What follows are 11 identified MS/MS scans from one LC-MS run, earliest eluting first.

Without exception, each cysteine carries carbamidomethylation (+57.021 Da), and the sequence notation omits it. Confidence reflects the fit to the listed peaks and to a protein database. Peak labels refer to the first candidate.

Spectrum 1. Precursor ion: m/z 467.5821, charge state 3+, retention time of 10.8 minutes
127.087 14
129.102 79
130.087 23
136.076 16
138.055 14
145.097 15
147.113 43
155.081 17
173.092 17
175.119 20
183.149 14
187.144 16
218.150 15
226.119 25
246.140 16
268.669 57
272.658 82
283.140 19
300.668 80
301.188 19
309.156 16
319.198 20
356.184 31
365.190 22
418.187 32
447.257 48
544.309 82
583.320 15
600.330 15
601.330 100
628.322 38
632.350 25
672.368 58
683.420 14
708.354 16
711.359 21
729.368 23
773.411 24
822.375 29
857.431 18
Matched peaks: y1 +K 147.113; y2 +A 218.150; y3 +T 319.198; y5 +GA 447.257; y6 +P 544.309; y6^2+ 272.658; y7 +G 601.330; y8 +A 672.368; y9 +T 773.411; b3 +M[Oxidation]NR 418.187; b5 +PI 628.322; b6 +T 729.368; b6^2+ 365.190; b8 +AG 857.431; y1-H2O 129.102; y1-NH3 130.087; y3-H2O 301.188; y7-H2O 583.320; b6-H2O 711.359; b6-H2O^2+ 356.184; a5 600.330; GP-CO internal 127.087; TA-CO internal 145.097; GP internal 155.081; TA internal 173.092; AGP internal 226.119; AGPG internal 283.140
Interpretation: M[Oxidation]NRPITAGPGATAK
Est. probability: 99%

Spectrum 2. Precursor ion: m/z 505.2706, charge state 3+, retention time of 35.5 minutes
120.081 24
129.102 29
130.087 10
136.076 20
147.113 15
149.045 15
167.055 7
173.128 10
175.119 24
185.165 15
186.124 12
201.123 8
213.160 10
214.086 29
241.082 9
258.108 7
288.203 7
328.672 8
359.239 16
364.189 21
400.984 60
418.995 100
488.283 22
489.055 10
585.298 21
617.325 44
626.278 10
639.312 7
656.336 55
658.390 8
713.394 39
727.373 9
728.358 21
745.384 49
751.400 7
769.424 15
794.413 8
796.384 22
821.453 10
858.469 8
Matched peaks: y1 +R 175.119; y2 +I 288.203; y3 +A 359.239; y4 +E 488.283; y5 +E 617.325; y6 +Q 745.384; y7 +I 858.469; b5 585.298; b6 +A 656.336; b6^2+ 328.672; b7 +I 769.424; y6-H2O 727.373; y6-NH3 728.358; y6-H2O^2+ 364.189; b2-H2O^2+ 120.081; b6-NH3 639.312; QE internal 258.108
Interpretation: KQAQEAIQEEAIR
Est. probability: 99%

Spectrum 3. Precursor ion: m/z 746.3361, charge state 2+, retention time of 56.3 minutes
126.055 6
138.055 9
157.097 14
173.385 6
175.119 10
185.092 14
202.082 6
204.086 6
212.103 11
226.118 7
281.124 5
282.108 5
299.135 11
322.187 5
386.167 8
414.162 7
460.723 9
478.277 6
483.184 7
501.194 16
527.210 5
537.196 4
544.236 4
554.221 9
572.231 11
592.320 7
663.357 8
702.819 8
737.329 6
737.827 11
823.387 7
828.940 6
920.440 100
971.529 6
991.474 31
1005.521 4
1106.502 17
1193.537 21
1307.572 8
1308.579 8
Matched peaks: y1 +R 175.119; y2 +F 322.187; y4 +GV 478.277; y5 +N 592.320; y6 +A 663.357; y7 +C 823.387; y8 +P 920.440; y8^2+ 460.723; y9 +A 991.474; y10 +D 1106.502; y11 +S 1193.537; y12 +N 1307.572; y13^2+ +P 702.819; b2 +SP 185.092; b3 +N 299.135; b4 +S 386.167; b5 +D 501.194; b6 +A 572.231; b3-H2O 281.124; b3-NH3 282.108; b5-H2O 483.184; b6-H2O 554.221; a2 157.097; a6 544.236; precursor-H2O^2+ 737.329; precursor-NH3^2+ 737.827; NS internal 202.082; PN internal 212.103; PNSD internal 414.162; y12 13C 1308.579
Interpretation: SPNSDAPCANGVFR
Est. probability: 99%

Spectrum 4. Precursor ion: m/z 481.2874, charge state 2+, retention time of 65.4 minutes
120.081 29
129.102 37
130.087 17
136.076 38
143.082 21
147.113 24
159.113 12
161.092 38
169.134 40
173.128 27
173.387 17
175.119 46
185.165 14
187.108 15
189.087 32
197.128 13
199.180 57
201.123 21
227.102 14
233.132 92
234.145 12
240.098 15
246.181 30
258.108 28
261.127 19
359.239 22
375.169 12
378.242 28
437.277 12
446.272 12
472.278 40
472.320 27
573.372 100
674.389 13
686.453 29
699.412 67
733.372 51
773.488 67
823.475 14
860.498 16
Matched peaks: y1 +R 175.119; y3 +AI 359.239; y4 +L 472.320; y5 +T 573.372; y6 +I 686.453; y7 +S 773.488; b2 +TS 189.087; y7-H2O^2+ 378.242; b3-H2O 258.108; a2 161.092; precursor-H2O^2+ 472.278
Interpretation: TSSITLAIR
Est. probability: 99%

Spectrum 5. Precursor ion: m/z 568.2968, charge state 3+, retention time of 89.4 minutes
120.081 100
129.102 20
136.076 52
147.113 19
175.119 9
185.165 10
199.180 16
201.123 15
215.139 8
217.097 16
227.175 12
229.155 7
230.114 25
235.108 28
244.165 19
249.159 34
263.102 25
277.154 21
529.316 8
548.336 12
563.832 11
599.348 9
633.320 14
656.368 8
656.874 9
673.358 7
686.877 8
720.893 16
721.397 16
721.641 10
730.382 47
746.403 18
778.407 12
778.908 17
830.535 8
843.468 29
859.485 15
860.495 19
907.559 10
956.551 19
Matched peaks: y1 +K 147.113; y2 +P 244.165; y6 673.358; y7 +G 730.382; y8 +L 843.468; y9 +I 956.551; y11^2+ +AV 563.832; y12^2+ +A 599.348; y13^2+ +N 656.368; y14^2+ +E 720.893; y15^2+ +D 778.407; b2 +FD 263.102; y1-H2O 129.102; a2 235.108; IL-CO internal 199.180; IL internal 227.175; immonium F 120.081; y13^2+ 13C 656.874; y14^2+ 13C 721.397; y15^2+ 13C 778.908
Interpretation: FDENAAVILGSGREPK
Est. probability: 99%

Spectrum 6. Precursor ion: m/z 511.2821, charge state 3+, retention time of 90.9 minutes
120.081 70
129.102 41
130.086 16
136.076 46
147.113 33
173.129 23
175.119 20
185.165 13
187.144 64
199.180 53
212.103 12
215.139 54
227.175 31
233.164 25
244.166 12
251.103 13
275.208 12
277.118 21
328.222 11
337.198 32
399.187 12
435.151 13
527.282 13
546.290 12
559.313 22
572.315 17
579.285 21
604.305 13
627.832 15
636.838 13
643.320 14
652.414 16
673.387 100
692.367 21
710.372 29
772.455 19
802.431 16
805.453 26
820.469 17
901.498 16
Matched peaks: y1 +K 147.113; y2 +K 275.208; y6 673.387; y6^2+ 337.198; y7 +V 772.455; y10^2+ +DGF 546.290; b2 +IL 227.175; y1-H2O 129.102; y1-NH3 130.086; y5-NH3 559.313; a2 199.180; VPSD internal 399.187; DDGF internal 435.151; PSDVK internal 527.282; immonium F 120.081
Interpretation: ILVDDGFVPSDVKK
Est. probability: 90%

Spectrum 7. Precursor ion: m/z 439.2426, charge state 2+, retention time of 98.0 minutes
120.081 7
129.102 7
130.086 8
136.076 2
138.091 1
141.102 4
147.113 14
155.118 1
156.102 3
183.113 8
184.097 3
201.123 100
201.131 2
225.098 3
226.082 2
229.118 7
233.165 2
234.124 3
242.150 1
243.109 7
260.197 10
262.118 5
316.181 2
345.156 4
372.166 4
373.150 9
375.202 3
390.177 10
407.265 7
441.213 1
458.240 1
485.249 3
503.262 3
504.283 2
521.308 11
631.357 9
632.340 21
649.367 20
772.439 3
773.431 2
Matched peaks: y1 +K 147.113; y2 +L 260.197; y3 +F 407.265; y4 +N 521.308; y5 +Q 649.367; b2 +DL 229.118; y1-H2O 129.102; y1-NH3 130.086; y4-NH3 504.283; y5-NH3 632.340; a2 201.123; NF-CO internal 234.124; LQ internal 242.150; QN internal 243.109; NF internal 262.118; NFL internal 375.202; QNF internal 390.177; LQNF internal 503.262; immonium F 120.081
Interpretation: DLQNFLK
Est. probability: 90%
Lower-ranked matches: DLQNFIK - 10%

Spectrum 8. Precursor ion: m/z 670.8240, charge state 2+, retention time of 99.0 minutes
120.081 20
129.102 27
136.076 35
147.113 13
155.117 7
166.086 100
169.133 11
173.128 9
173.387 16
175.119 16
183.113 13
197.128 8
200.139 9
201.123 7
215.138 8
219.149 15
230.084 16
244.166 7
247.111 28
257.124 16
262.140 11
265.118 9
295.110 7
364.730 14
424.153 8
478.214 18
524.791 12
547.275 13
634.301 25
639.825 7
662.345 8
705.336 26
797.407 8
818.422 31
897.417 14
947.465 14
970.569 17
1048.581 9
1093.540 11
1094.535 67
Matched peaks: y1 +K 147.113; y2 +D 262.140; y4 +SE 478.214; y6 +GV 634.301; y7 +A 705.336; y8 +L 818.422; y9 +E 947.465; y10 +F 1094.535; b2 +VM[Oxidation] 247.111; y1-H2O 129.102; b2-CH4SO 183.113; M[Oxidation]FE internal 424.153; immonium F 120.081
Interpretation: VM[Oxidation]FELAGVSEDK
Est. probability: 99%

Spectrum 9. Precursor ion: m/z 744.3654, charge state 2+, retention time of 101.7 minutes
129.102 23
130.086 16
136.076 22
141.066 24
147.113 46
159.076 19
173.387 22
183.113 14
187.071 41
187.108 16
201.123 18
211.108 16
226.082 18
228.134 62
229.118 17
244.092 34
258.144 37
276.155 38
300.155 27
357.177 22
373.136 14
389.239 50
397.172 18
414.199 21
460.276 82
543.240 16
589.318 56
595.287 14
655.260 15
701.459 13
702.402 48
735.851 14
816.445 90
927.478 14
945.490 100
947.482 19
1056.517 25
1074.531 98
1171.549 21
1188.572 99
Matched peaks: y1 +K 147.113; y2 +E 276.155; y3 +L 389.239; y4 +A 460.276; y5 +E 589.318; y6 +L 702.402; y7 +N 816.445; y8 +E 945.490; y9 +E 1074.531; y10 +N 1188.572; b2 +AD 187.071; b3 +L 300.155; b4 +N 414.199; b5 +E 543.240; y1-H2O 129.102; y1-NH3 130.086; y2-H2O 258.144; y8-H2O 927.478; y9-H2O 1056.517; y10-NH3 1171.549; b4-NH3 397.172; b6-NH3 655.260; a2 159.076; precursor-NH3^2+ 735.851; DL-CO internal 201.123; NE-H2O internal 226.082; LN internal 228.134; DL internal 229.118; NE internal 244.092; LNE internal 357.177; NEE internal 373.136
Interpretation: ADLNEENLEALEK
Est. probability: 99%

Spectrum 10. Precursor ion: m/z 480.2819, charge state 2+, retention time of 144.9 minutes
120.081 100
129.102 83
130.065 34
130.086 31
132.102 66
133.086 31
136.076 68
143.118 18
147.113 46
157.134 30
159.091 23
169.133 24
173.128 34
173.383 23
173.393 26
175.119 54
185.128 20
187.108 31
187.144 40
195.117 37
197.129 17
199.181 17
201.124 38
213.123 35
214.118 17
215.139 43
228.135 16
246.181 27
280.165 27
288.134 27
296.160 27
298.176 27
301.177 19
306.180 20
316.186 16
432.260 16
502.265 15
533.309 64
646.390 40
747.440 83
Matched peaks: y1 +K 147.113; y2 +V 246.181; y3 +W 432.260; y4 +T 533.309; y5 +I 646.390; y6 +T 747.440; b2 +[Acetyl]-AV 213.123; y1-H2O 129.102; y1-NH3 130.086; b3-H2O 296.160; a2 185.128; TIT-H2O internal 298.176; TIT internal 316.186; TITW internal 502.265; immonium W 159.091
Interpretation: [Acetyl]-AVTITWVK
Est. probability: 99%

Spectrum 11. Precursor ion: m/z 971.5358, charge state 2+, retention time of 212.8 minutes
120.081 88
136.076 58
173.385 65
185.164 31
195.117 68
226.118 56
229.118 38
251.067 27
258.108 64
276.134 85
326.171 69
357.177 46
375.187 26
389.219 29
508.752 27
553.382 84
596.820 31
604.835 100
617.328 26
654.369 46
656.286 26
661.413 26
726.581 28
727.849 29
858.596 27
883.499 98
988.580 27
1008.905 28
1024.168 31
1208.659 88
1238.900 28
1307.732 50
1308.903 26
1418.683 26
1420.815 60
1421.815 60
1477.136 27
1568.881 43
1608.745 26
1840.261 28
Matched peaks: y3 +QEV 375.187; b5 553.382; b8 +SEN 883.499; b11 +PLD 1208.659; b11^2+ 604.835; b12 +V 1307.732; b12^2+ 654.369; b13 +L 1420.815; y2-H2O 229.118; y3-H2O 357.177; y5-H2O 617.328; QE internal 258.108; FQ internal 276.134; PLD internal 326.171; LFQ internal 389.219; immonium F 120.081; b13 13C 1421.815
Interpretation: RLALVSENPLDVLFQEV
Est. probability: 90%

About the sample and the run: Label-free metaproteomics of stool microbes from healthy volunteers and ulcerative colitis patients, run in parallel with 16S rRNA sequencing, to find proteins differing between the groups. A subset of samples was also enriched with a biotinylated fluorophosphonate probe to profile active serine hydrolases. The sample: organism: human gut microbiota; material: fecal microbes (stool). Proteolysis was carried out with trypsin. Mass spectrometer: Orbitrap Fusion. Fragmentation method: HCD.